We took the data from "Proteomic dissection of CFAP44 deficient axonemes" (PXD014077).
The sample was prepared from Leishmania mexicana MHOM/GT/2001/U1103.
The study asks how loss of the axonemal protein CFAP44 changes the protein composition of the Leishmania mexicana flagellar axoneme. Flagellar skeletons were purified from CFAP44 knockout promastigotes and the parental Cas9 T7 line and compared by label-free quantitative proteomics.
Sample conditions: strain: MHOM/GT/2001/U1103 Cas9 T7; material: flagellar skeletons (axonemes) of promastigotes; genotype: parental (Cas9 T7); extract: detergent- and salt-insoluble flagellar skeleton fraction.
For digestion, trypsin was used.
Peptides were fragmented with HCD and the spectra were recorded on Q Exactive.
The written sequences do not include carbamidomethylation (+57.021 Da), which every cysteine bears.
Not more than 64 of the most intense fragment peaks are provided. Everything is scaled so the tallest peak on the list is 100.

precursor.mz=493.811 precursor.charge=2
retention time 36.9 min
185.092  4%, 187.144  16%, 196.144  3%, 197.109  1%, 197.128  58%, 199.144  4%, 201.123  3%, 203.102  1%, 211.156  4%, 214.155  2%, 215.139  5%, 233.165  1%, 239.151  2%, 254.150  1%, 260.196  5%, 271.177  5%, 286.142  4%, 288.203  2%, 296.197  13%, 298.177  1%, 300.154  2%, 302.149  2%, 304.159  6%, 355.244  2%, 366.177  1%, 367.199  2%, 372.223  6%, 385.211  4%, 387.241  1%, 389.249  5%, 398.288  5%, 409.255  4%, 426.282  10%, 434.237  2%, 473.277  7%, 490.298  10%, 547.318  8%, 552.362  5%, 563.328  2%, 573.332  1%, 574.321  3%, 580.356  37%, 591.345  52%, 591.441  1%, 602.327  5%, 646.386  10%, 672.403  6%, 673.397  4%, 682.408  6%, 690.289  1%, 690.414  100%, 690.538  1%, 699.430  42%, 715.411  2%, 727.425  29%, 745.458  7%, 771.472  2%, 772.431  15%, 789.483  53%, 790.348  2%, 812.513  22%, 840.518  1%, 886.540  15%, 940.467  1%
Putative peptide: VPVVTTTLR with an M+1 precursor 0.90
Modified residues: none
Explained intensity: 58%
Precursor neutral mass: 985.607 Da (M+1 peak)
Order not fixed by the main ion series: L8-R9
Fragment matches: TT-H2O internal 185.092, TL-CO internal 187.144, b2 197.128, VV internal 199.144, VT internal 201.123, TT internal 203.102, TL internal 215.139, y2-NH3 271.177, y2 288.203, b3 296.197, y3-NH3 372.223, y3 389.249, y4-NH3 473.277, y4 490.298, y5-H2O 573.332, y5-NH3 574.321, y5 591.345, y6-H2O 672.403, y6 690.414, y7-H2O 771.472, y7 789.483, y8 886.540